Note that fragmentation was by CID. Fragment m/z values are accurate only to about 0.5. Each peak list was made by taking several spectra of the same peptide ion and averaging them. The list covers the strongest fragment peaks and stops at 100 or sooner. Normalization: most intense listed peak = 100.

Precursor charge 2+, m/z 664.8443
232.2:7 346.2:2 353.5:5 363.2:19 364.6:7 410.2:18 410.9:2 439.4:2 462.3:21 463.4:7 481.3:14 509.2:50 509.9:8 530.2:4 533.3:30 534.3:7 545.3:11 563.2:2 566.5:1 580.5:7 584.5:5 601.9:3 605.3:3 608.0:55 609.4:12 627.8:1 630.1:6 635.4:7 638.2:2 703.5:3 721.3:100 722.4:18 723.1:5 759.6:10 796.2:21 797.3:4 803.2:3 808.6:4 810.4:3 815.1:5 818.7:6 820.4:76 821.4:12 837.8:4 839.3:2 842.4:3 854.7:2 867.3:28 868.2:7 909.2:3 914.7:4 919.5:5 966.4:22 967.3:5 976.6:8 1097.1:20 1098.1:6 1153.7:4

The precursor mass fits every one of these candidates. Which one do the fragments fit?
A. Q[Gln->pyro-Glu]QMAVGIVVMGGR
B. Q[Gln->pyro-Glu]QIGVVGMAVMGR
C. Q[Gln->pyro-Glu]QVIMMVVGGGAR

Best fit: B
b and y ion matches: 6 for A, 19 for B and 3 for C.

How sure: confident, 99%
Annotation: 232.2 [y2+]; 363.2 [y3+]; 410.2 [b4+]; 462.3 [y4+]; 463.4 [y4+ isotope]; 481.3 [a5+]; 509.2 [b5+]; 533.3 [y5+]; 534.3 [y5+ isotope]; 545.3 [y11++]; 609.4 [y12++]; 721.3 [y7+]; 722.4 [y7+ isotope]; 796.2 [b8+]; 797.3 [b8+ isotope]; 820.4 [y8+]; 821.4 [y8+ isotope]; 867.3 [b9+]; 868.2 [b9+ isotope]; 919.5 [y9+]; 966.4 [b10+]; 967.3 [b10+ isotope]; 976.6 [y10+]